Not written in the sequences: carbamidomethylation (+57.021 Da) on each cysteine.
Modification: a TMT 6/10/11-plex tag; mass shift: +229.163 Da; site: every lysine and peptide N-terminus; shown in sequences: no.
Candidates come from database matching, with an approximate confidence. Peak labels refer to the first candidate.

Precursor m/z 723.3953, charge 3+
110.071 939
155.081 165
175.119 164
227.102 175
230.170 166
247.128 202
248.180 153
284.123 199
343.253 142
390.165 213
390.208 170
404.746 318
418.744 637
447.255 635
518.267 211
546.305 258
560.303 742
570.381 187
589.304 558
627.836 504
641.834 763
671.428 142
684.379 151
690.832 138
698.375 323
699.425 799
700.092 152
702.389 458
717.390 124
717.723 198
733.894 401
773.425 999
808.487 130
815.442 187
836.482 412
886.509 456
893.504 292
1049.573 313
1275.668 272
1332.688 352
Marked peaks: Imm-H = 110.071, internal-GP = 155.081, y1 = 175.119, internal-PE = 227.102, intact tag = 230.170, internal-GPE = 284.123, b1 = 343.253, internal-PEY = 390.165, y4 = 390.208, b5++ = 418.744, b6++ = 447.255, y5 = 518.267, b8++ = 560.303, b3 = 570.381, y6 = 589.304, b9++ = 641.834, a4 = 671.428, y7-H2O = 684.379, b10++ = 698.375, b4 = 699.425, y7 = 702.389, prec-H2O+++ = 717.390, prec-NH3+++ = 717.723, b11++ = 733.894, y8 = 773.425, a5 = 808.487, b5 = 836.482, y9 = 886.509, b6 = 893.504, y10 = 1049.573, y12 = 1275.668, y13 = 1332.688
Candidate sequences:
1. IINEHGPEYIAIAQGTGR (firm, 99%)
Molecular formula: C93[13C]4H155N26[15N]O29
Share of listed intensity explained: 86%
Bonds covered: 13 of 17
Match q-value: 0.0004
Observed mass: 2167.164 Da

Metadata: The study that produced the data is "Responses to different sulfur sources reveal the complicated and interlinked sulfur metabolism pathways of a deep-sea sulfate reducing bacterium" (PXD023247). Biological source: Oceanidesulfovibrio marinus. The proteins were cleaved with trypsin. Mass spectrometer Q Exactive Plus, fragmentation HCD.